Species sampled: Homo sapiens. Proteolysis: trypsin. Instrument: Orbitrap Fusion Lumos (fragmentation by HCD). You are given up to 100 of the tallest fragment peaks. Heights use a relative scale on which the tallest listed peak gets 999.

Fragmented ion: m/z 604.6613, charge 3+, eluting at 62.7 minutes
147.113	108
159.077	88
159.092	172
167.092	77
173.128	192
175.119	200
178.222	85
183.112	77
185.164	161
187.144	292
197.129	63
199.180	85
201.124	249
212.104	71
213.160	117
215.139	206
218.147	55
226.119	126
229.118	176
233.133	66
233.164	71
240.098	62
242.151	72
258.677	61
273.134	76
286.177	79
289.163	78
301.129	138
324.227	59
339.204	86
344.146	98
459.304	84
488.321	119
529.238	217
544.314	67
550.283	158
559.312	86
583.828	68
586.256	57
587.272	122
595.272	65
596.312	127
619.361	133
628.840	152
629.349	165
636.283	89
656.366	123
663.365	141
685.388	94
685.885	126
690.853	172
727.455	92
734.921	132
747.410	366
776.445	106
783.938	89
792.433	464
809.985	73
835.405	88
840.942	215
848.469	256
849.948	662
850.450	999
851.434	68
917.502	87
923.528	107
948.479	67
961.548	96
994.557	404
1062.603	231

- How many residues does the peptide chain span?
  Number of residues: 16.

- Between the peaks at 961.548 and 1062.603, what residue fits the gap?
  They sit 101.055 apart, and that matches threonine (T) (residue mass 101.048).

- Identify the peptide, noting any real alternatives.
  IDDVLH[Carbamidomethyl]TLTGAMSLLR, 90%

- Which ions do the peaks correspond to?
  175.119 -> y1; 201.124 -> a2; 229.118 -> b2; 344.146 -> b3; 488.321 -> y4; 619.361 -> y5; 628.840 -> y11++; 685.388 -> y12++; 685.885 -> y12++ M+1; 734.921 -> y13++; 792.433 -> y14++; 840.942 -> y15-H2O++; 848.469 -> y8; 849.948 -> y15++; 850.450 -> y15++ M+1; 851.434 -> b7; 961.548 -> y9; 1062.603 -> y10

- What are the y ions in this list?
  y1, y4, y5, y8, y9, y10, y11, y12, y13, y14 and y15.

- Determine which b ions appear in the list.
  b2, b3 and b7.

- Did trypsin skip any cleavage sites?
  No.